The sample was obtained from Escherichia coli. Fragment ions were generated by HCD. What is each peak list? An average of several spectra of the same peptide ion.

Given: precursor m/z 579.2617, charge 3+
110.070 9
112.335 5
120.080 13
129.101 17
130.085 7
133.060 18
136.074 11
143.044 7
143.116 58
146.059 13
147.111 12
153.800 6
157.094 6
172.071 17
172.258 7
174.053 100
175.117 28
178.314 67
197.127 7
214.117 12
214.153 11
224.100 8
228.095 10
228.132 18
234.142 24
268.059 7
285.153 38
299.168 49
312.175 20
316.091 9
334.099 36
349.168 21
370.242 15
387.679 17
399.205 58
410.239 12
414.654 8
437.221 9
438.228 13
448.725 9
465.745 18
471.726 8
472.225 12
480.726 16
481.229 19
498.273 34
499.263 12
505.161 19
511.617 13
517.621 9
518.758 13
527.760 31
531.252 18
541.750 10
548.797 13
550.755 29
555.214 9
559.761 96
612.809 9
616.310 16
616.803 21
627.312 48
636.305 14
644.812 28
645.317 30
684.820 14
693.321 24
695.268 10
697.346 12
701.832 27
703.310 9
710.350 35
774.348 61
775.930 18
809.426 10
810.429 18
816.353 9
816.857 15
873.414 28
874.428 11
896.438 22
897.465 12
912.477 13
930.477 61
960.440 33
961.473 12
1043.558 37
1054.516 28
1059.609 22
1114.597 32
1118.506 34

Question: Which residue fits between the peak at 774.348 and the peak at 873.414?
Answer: Gap of 99.066 observed, consistent with residue mass 99.068 for valine (V).

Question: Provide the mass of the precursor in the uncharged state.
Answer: Taking the proton mass 1.00728 off the m/z and then multiplying by 3 gives 1734.763 Da.

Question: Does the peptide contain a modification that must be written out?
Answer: Yes. Present: dioxidation on W2 and oxidation on M10.

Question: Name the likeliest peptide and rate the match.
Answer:
#1 DW(diox)NGLGTSVM(ox)EVSHR: 0.99

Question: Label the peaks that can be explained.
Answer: y10^2 = 559.761 | y6 = 774.348 | y3 = 399.205 | y5 = 627.312 | NGL internal = 285.153 | b2 = 334.099 | y6-64 = 710.350 | y4 = 498.273 | y10 = 1118.506 | y8 = 960.440 | y10-64^2 = 527.760 | y12^2 13C = 645.317 | y10-18^2 = 550.755 | y7 = 873.414 | y1 = 175.117 | y10-64 = 1054.516 | y12^2 = 644.812 | y13^2 = 701.832 | y13-17^2 = 693.321 | y8-64 = 896.438 | y2 = 312.175 | y8^2 13C = 481.229 | b4 = 505.161 | GLG internal = 228.132 | y9^2 = 531.252 | y6^2 = 387.679 | y8^2 = 480.726 | y12-17^2 = 636.305 | y7 13C = 874.428 | y7-64 = 809.426 | y12-64^2 = 612.809 | y8-64^2 = 448.725 | imm(H) = 110.070 | b2-18 = 316.091 | y8-18^2 = 471.726

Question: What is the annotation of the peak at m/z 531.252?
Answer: The annotation at m/z 531.252 is y9^2, which stands for the last 9 residues (TSVMEVSHR), charge 2+.

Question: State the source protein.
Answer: Phosphoserine aminotransferase (serC, P23721), residues 28 to 42.

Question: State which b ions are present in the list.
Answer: b2 and b4.

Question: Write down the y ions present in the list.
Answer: y1, y2, y3, y4, y5, y6, y7, y8, y9, y10, y12 and y13.